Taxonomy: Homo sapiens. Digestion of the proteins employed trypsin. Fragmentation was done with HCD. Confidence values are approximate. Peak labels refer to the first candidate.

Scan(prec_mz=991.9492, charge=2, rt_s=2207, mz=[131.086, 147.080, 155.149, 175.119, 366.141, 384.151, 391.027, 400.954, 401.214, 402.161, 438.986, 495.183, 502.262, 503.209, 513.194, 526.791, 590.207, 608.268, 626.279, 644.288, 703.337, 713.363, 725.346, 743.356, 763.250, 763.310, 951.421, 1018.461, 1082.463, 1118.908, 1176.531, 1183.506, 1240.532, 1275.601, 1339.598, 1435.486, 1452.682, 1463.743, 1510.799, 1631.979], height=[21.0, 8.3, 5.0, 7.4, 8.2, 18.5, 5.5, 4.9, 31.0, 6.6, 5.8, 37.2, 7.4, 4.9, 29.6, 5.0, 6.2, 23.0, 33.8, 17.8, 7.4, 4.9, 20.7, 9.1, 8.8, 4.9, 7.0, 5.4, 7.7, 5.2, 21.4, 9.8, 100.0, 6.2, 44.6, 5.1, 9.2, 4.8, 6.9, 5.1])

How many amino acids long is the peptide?
Residue count: 19.

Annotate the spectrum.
{"y1": 175.119, "y3": 401.214, "y4": 502.262, "y6": 703.337, "y8": 951.421, "y9": 1082.463, "y10": 1183.506, "y11": 1240.532, "y12": 1339.598, "y13": 1452.682, "b5": 402.161, "b7": 644.288, "b8": 743.356, "y9-CH4SO": 1018.461, "y11-CH4SO": 1176.531, "y12-CH4SO": 1275.601, "b5-H2O": 384.151, "b6-H2O": 513.194, "b7-H2O": 626.279, "b8-H2O": 725.346}

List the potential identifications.
  EGGGTELVGTMM(+15.99)TSNTPER (good, 95%)

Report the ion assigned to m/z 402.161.
Ion b5 is the peak at m/z 402.161: the first 5 residues (EGGGT), charge 1+.